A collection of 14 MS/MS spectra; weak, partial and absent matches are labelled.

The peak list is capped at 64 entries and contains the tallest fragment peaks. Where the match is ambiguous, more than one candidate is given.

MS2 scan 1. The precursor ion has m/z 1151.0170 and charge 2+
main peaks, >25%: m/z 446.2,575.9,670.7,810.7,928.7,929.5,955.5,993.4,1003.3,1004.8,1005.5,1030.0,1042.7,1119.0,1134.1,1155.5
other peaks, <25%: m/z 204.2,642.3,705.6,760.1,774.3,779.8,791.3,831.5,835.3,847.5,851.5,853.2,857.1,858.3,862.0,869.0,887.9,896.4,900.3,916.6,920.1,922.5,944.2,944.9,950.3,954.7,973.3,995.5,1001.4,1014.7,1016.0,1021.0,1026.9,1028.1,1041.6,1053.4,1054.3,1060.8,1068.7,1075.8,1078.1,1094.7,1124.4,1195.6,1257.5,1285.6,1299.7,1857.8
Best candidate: GSTAEPVSQSTTSDYQWDVSR (weak)
Measured neutral mass: 2300.019 Da
Fragment annotation: 1155.5 = y9 | 928.7 = y16 2+ | 993.4 = y17 2+ | 446.2 = b5 | 642.3 = b7 | 857.1 = b9 | 944.2 = b10

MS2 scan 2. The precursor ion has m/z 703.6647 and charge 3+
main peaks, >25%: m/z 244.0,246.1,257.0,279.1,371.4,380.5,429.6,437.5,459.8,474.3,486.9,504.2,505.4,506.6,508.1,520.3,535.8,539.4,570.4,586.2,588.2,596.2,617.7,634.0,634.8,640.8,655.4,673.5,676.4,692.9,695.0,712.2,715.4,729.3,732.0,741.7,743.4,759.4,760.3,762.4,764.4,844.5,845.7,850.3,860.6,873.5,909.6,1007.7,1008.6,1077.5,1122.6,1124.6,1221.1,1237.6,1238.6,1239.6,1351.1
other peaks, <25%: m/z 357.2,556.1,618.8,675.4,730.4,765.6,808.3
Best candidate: DQMQ[Deamidated]QQLNDYEQLLDVK (very weak) or DQMQQQ[Deamidated]LNDYEQLLDVK (very weak) or DQMQQ[Deamidated]QLNDYEQLLDVK (very weak) or DQ[Deamidated]MQQQLNDYEQLLDVK (very weak)
From protein: Lamin-B1 (LMNB1, P20700)
Protein positions: 351-367
Measured neutral mass: 2107.972 Da
Fragment annotation for the leading candidate: 246.1 = y2 | 474.3 = y4 | 715.4 = y6 | 844.5 = y7 | 1007.7 = y8 | 1122.6 = y9 | 675.4 = y11 2+ | 244.0 = b2 | 504.2 = b4 | 873.5 = b7 | 357.2 = b3-H2O | 505.4 = b4 isotope | 1008.6 = y8 isotope

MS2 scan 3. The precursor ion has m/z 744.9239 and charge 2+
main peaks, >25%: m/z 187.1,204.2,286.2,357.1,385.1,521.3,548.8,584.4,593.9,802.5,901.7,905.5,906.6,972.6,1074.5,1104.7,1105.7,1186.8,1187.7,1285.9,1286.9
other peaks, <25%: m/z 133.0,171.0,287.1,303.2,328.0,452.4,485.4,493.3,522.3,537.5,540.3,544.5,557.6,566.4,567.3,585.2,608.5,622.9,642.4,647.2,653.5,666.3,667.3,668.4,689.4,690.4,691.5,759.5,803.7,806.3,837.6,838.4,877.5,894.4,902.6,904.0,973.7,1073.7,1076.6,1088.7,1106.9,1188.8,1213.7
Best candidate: GEVVPLGPGVPALVAN (very strong)
Mods: none
Monoisotopic mass: 1487.8348 Da
From protein: Uncharacterized protein KIAA2013 (KIAA2013, Q8IYS2)
Protein positions: 80-95
Measured neutral mass: 1487.833 Da
Stretches of unproven order: G1-E2, P5-L6, P8-G9, P11-A12
Fragment annotation: 133.0 = y1 | 204.2 = y2 | 303.2 = y3 | 584.4 = y6 | 837.6 = y9 | 894.4 = y10 | 1104.7 = y12 | 187.1 = b2 | 286.2 = b3 | 385.1 = b4 | 806.3 = b9 | 905.5 = b10 | 1073.7 = b12 | 1186.8 = b13 | 1285.9 = b14 | 566.4 = y6-H2O | 666.3 = y7-NH3 | 567.3 = y6-NH3 or a6 | 877.5 = y10-NH3 or a10 | 838.4 = y9 isotope | 906.6 = b10 isotope

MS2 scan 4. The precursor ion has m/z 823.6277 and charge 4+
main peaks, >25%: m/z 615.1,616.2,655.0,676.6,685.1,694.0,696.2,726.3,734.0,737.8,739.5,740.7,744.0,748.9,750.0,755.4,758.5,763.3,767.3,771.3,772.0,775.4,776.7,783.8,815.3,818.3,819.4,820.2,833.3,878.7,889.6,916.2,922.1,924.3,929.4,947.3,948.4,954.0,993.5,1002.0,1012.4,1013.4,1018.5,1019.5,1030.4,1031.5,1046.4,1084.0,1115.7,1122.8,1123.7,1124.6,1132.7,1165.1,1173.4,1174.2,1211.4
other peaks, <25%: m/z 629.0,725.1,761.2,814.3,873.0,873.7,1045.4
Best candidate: GSLGSQGAKDEPEEELQKGM[Oxidation]GTVEGGDQSNP[Oxidation]K (very weak)
Measured neutral mass: 3290.482 Da
Fragment annotation: 761.2 = y7 | 818.3 = y8 | 947.3 = y9 | 1046.4 = y10 | 833.3 = y16 2+ | 889.6 = y17 2+ | 954.0 = y18 2+ | 1018.5 = y19 2+ | 1030.4 = b11 | 814.3 = b16 2+ | 1123.7 = b22 2+ | 1173.4 = b23 2+ | 929.4 = y9-H2O | 629.0 = b13 2+ or b18 3+ | 819.4 = p-H2O 4+ | 948.4 = y9 isotope | 1031.5 = b11 isotope

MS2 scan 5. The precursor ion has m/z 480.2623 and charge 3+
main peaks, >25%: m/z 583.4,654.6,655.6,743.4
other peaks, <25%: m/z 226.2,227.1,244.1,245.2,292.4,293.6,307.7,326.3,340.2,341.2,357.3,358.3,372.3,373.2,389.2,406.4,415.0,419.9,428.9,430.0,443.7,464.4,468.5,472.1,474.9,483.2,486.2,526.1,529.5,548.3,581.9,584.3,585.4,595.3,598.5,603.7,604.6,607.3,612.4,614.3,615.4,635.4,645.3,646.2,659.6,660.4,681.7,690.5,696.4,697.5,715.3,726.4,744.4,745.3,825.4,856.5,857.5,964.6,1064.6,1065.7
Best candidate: MTRPQELPELPK (very strong)
Mods: none
Monoisotopic mass: 1437.7650 Da
From protein: Protein SON (SON, P18583)
Protein positions: 355-366
Measured neutral mass: 1437.765 Da
Stretches of unproven order: P4-Q5, P8-E9, P11-K12
Fragment annotation: 244.1 = y2 | 357.3 = y3 | 583.4 = y5 | 292.4 = y5 2+ | 696.4 = y6 | 825.4 = y7 | 603.7 = y10 2+ | 654.6 = y11 2+ | 389.2 = b3 | 614.3 = b5 | 743.4 = b6 | 372.3 = b6 2+ | 856.5 = b7 | 428.9 = b7 2+ | 598.5 = b10 2+ | 226.2 = y2-H2O | 227.1 = y2-NH3 | 726.4 = b6-NH3 | 584.3 = y5 isotope | 697.5 = y6 isotope | 857.5 = b7 isotope

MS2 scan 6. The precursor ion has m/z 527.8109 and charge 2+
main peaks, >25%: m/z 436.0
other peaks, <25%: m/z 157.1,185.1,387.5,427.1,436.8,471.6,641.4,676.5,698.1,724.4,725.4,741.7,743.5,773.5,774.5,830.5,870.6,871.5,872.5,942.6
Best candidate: IAPPTSLVEK (strong)
Mods: none
Monoisotopic mass: 1053.6070 Da
From protein: Splicing factor 45 (RBM17, Q96I25)
Protein positions: 175-184
Measured neutral mass: 1053.607 Da
Stretches of unproven order: I1-A2, P4-K10
Fragment annotation: 773.5 = y7 | 387.5 = y7 2+ | 870.6 = y8 | 436.0 = y8 2+ | 185.1 = b2 | 774.5 = y7 isotope

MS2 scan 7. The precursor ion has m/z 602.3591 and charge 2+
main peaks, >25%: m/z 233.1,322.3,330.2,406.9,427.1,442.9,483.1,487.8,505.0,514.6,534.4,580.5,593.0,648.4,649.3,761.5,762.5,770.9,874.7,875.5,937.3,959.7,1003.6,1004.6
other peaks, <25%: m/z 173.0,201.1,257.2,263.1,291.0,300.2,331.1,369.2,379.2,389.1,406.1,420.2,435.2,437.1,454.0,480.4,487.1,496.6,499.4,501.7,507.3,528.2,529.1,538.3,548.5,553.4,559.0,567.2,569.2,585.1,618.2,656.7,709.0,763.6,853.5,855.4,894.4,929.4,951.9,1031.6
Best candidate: SLELLNVLFR (very strong)
Mods: none
Monoisotopic mass: 1202.7023 Da
From protein: Myb-binding protein 1A (MYBBP1A, Q9BQG0)
Protein positions: 1085-1094
Measured neutral mass: 1202.704 Da
Stretches of unproven order: F9-R10
Fragment annotation: 322.3 = y2 | 435.2 = y3 | 534.4 = y4 | 648.4 = y5 | 761.5 = y6 | 874.7 = y7 | 1003.6 = y8 | 559.0 = y9 2+ | 201.1 = b2 | 330.2 = b3 | 538.3 = b5-H2O | 875.5 = y7 isotope

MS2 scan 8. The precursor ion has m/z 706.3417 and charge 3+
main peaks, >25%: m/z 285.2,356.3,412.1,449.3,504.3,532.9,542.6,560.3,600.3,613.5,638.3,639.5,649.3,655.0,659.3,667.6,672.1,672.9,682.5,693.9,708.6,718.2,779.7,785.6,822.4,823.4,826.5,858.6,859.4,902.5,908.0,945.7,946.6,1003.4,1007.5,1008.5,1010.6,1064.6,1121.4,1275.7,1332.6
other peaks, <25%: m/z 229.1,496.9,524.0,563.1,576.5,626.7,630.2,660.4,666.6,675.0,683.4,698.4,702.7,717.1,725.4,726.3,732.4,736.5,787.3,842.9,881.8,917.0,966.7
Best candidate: NAVASVQN[Deamidated]GPGGGPSSSSIGSASK (strong) or NAVASVQ[Deamidated]NGPGGGPSSSSIGSASK (very weak)
Mods: deamidation on N8
Monoisotopic mass: 2116.0033 Da
From protein: THO complex subunit 2 (THOC2, Q8NI27)
Protein positions: 1195-1218
Measured neutral mass: 2116.003 Da
Stretches of unproven order: N1-A2, S5-N8, P10-G11, P14-S15, S18-I19, G20-K24
Fragment annotation for the leading candidate: 449.3 = y5 | 649.3 = y7 | 736.5 = y8 | 823.4 = y9 | 1007.5 = y11 | 504.3 = y11 2+ | 1064.6 = y12 | 532.9 = y12 2+ | 1121.4 = y13 | 1275.7 = y15 | 638.3 = y15 2+ | 1332.6 = y16 | 881.8 = y20 2+ | 917.0 = y21 2+ | 966.7 = y22 2+ | 285.2 = b3 | 356.3 = b4 | 682.5 = b16-H2O 2+ | 1008.5 = y11 isotope

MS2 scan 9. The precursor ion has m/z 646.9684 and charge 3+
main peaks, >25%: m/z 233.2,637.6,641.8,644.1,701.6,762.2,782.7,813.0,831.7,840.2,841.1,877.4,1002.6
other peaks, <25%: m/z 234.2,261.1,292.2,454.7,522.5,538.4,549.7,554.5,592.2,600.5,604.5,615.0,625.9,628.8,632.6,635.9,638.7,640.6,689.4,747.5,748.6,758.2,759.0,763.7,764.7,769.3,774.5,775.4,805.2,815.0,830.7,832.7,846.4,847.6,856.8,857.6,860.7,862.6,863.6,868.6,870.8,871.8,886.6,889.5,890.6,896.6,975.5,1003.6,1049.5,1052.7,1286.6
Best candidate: FIYNDPTLEVC[Carbamidomethyl]HSESK (very strong)
Mods: carbamidomethylation on C11
Monoisotopic mass: 1937.8829 Da
From protein: Transcription initiation factor TFIID subunit 2 (TAF2, Q6P1X5)
Protein positions: 84-99
Measured neutral mass: 1937.883 Da
Stretches of unproven order: P6-L8, V10-K16
Fragment annotation: 846.4 = y7 | 975.5 = y8 | 1286.6 = y11 | 644.1 = y11 2+ | 701.6 = y12 2+ | 758.2 = y13 2+ | 840.2 = y14 2+ | 896.6 = y15 2+ | 261.1 = b2 | 233.2 = a2 | 538.4 = b4 or b9-H2O 2+

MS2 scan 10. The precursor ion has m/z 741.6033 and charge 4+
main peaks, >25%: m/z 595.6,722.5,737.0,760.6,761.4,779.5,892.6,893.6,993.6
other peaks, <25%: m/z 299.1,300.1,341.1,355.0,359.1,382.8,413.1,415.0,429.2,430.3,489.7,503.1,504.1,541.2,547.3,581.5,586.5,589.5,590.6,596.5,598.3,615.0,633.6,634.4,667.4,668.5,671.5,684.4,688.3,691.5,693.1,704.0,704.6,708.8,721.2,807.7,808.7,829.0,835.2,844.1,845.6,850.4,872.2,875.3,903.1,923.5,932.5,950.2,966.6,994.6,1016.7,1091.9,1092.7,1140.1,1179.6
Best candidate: QKPQMAPPVSDPENSQGPAAGSSDEPGKR selected as M+1 (moderate)
Measured neutral mass: 2962.384 Da (M+1 peak)
Fragment annotation: 875.3 = y8 | 932.5 = y9 | 615.0 = y13 2+ | 722.5 = y15 2+ | 779.5 = y16 2+ | 844.1 = y17 2+ | 892.6 = y18 2+ | 595.6 = y18 3+ | 950.2 = y19 2+ | 993.6 = y20 2+ | 1140.1 = y23 2+ | 903.1 = y27 3+ | 684.4 = b6 | 1179.6 = b11 | 667.4 = b6-NH3 | 850.4 = a8 | 586.5 = y5 or y12 2+ | 760.6 = b14 2+ or y23 3+ | 737.0 = p-H2O 4+ | 668.5 = b6-NH3 isotope

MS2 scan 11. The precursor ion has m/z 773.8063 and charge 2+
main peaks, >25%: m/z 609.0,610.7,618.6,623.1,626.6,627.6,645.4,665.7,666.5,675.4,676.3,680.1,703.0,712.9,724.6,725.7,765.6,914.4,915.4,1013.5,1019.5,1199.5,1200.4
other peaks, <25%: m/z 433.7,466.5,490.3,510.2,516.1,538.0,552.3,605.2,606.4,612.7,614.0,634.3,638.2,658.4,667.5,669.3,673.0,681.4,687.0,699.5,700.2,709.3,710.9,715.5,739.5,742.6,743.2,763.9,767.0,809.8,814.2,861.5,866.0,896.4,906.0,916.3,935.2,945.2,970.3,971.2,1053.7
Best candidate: SEMGEVTDGMM[Oxidation]DTK (weak) or SEMGEVTDGM[Oxidation]MDTK (very weak)
Measured neutral mass: 1545.598 Da
Fragment annotation for the leading candidate: 510.2 = y4 | 914.4 = y8 | 1013.5 = y9 | 1199.5 = y11 | 665.7 = y12 2+ | 681.4 = y6-NH3 | 896.4 = y8-H2O | 516.1 = b5-H2O | 605.2 = a6 | 1200.4 = y11 isotope

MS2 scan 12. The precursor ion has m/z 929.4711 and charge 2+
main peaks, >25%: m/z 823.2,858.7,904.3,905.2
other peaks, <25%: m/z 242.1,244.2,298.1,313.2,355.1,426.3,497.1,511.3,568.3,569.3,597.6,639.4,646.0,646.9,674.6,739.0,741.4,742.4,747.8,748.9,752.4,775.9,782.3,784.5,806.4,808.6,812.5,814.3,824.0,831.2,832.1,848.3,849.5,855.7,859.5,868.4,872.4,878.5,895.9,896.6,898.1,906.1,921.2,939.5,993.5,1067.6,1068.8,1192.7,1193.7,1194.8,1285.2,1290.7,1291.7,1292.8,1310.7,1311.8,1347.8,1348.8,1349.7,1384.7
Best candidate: AAAPAEGPPGGIQPEAAEPK (moderate)
Measured neutral mass: 1856.928 Da
Fragment annotation: 244.2 = y2 | 741.4 = y7 | 1290.7 = y13 | 646.0 = y13 2+ | 1347.8 = y14 | 739.0 = y15 2+ | 823.2 = y17 2+ | 858.7 = y18 2+ | 511.3 = b6 | 568.3 = b7 | 355.1 = y3-H2O | 426.3 = y4-H2O | 921.2 = p-NH3 2+ | 742.4 = y7 isotope | 1291.7 = y13 isotope | 1348.8 = y14 isotope

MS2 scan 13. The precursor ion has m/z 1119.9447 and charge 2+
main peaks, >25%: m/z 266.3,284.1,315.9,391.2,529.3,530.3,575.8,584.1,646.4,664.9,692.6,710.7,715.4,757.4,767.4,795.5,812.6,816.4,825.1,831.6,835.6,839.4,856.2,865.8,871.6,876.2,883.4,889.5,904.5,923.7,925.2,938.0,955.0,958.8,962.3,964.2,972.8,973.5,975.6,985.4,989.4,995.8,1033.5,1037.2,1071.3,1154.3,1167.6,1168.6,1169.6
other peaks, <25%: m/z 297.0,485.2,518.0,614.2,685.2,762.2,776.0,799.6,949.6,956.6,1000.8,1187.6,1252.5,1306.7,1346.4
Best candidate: SDISDQEEDEESEGC[Carbamidomethyl]PVSIN (weak)
Measured neutral mass: 2237.875 Da
Fragment annotation: 529.3 = y5 | 962.3 = y9 | 518.0 = b5 | 646.4 = b6 | 904.5 = b8 | 1346.4 = b12-H2O

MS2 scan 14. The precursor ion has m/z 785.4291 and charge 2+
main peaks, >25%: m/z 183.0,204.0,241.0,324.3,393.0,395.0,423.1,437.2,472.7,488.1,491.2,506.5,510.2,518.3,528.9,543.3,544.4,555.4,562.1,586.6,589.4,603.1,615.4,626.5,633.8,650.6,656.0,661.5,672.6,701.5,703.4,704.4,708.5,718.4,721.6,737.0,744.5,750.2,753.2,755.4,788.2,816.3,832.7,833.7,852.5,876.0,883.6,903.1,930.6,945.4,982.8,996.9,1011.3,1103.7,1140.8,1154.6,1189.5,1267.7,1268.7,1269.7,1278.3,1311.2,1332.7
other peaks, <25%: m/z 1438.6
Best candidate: AQLELYPEPLLVAN (strong)
Mods: none
Monoisotopic mass: 1568.8450 Da
From protein: Hyccin (HYCC1, Q9BYI3)
Protein positions: 267-280
Measured neutral mass: 1568.844 Da
Stretches of unproven order: A1-L5, P9-L10, A13-N14
Fragment annotation: 204.0 = y2 | 626.5 = y6 | 755.4 = y7 | 852.5 = y8 | 555.4 = b5 | 718.4 = b6 | 1154.6 = b10 | 1267.7 = b11 | 701.5 = b6-NH3

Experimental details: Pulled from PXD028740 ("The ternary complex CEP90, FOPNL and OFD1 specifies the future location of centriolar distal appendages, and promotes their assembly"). Organism of origin: Homo sapiens. Sample conditions: strain: HEK293 Flp-In T-REx; material: centrosome-nucleus complexes; extract: streptavidin pull-down (BioID). The peptides result from digestion with trypsin. Instrument used: Orbitrap Fusion. Fragmentation used: CID. Fragments were measured at unit resolution, so match them within 0.5 m/z.